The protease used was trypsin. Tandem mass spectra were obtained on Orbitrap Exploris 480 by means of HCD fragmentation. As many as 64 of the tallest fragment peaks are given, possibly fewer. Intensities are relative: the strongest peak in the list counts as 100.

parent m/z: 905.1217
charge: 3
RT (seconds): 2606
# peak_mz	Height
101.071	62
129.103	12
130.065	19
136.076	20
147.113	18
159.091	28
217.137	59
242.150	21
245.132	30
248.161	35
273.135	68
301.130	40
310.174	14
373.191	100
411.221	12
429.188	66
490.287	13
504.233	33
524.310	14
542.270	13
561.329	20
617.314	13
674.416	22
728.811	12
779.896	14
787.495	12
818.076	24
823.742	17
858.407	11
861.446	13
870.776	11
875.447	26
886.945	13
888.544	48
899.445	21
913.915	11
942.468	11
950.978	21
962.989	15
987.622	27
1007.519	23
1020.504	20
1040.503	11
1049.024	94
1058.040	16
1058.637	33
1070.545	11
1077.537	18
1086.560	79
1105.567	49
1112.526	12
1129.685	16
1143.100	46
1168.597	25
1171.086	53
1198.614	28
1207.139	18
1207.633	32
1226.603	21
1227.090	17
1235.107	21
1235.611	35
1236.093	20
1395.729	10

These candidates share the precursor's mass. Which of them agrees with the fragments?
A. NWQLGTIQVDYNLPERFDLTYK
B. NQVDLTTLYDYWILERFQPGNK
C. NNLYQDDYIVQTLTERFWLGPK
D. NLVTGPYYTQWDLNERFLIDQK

Answer: A
Per candidate, the matched b and y ions number 17 for A, 3 for B, 2 for C and 1 for D.

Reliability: 90%
Fragment annotation: {"101.071": "imm. Q", "129.103": "y1-H2O", "136.076": "imm. Y", "147.113": "y1", "159.091": "imm. W", "242.150": "internal QL", "273.135": "a2", "301.130": "b2", "310.174": "y2", "411.221": "y3", "429.188": "b3", "524.310": "y4", "542.270": "b4", "779.896": "y12²⁺", "886.945": "y14²⁺", "899.445": "precursor-NH3³⁺", "942.468": "y15-NH3²⁺", "950.978": "y15²⁺", "1007.519": "y16²⁺", "1049.024": "y17-H2O²⁺", "1058.040": "y17²⁺", "1077.537": "y18-H2O²⁺", "1086.560": "y18²⁺", "1143.100": "y19²⁺", "1168.597": "y9", "1198.614": "y20-NH3²⁺", "1207.139": "y20²⁺", "1207.633": "y20²⁺ iso1", "1395.729": "y11"}